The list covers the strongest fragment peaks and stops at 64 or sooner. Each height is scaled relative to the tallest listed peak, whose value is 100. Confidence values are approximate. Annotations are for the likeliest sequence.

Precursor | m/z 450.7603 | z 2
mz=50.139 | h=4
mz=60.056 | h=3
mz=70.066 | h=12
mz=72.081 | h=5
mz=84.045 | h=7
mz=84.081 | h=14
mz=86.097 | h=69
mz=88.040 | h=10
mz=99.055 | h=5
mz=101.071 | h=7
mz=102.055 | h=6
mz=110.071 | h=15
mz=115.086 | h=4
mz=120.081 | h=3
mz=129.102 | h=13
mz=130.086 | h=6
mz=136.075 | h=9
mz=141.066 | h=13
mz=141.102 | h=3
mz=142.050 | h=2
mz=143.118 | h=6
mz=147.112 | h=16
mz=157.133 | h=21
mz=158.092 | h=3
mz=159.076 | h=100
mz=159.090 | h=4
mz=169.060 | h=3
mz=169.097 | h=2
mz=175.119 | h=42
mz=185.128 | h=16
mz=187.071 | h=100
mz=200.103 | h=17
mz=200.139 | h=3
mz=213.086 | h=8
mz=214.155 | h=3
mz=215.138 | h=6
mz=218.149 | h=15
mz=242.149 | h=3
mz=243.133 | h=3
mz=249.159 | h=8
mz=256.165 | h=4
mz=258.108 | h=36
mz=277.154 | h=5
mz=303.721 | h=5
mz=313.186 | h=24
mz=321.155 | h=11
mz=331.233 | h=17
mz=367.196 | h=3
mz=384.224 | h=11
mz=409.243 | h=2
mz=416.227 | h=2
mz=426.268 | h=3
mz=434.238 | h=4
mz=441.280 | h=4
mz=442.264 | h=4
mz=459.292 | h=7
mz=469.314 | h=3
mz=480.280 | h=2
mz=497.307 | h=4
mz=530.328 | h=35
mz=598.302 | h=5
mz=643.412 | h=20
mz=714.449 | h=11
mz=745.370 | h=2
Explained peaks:
* 147.11 = y1 +K
* 218.15 = y2 +A
* 331.23 = y3 +L
* 459.29 = y4 +Q
* 530.33 = y5 +A
* 643.41 = y6 +L
* 714.45 = y7 +A
* 187.07 = b2 +DA
* 258.11 = b3 +A
* 129.10 = y1-H2O
* 130.09 = y1-NH3
* 200.14 = y2-H2O
* 441.28 = y4-H2O
* 442.26 = y4-NH3
* 169.06 = b2-H2O
* 88.04 = a1
* 159.08 = a2
* 157.13 = int(AL-CO)
* 185.13 = int(AL)
* 200.10 = int(AQ)
* 214.16 = int(QL-CO)
* 242.15 = int(QL)
* 256.17 = int(AAL)
* 313.19 = int(LAQ)
* 384.22 = int(ALAQ)
* 426.27 = int(LAQL)
* 84.05 = immonium Q-NH3
* 84.08 = immonium K-NH3
* 86.10 = immonium L/I
* 101.07 = immonium Q
Sequence: DAALAQLAK
Conf.: firm
Next best: none
Mods: none; Formula: C39H69N11O13; Theoretical neutral mass: 899.5076 Da; Precursor mass error: -1.8 ppm; Backbone bonds with an ion: 7 of 8; Measured neutral mass: 899.506 Da; Order taken from the database: D1-A2

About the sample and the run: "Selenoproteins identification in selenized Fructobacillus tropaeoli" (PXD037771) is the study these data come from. Sampled organism(s): Fructobacillus tropaeoli. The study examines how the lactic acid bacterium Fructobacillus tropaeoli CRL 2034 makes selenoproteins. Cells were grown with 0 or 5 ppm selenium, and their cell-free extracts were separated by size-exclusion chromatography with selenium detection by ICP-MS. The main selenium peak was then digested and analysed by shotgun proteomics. Sample conditions: strain: CRL 2034; material: cell-free extract; medium: MRSf; time: 24 h growth; extract: size-exclusion chromatography selenium peak fraction, trypsin digest. Peptides were generated by digestion with trypsin. Mass spectrometer: Q Exactive HF. Fragmentation method: HCD.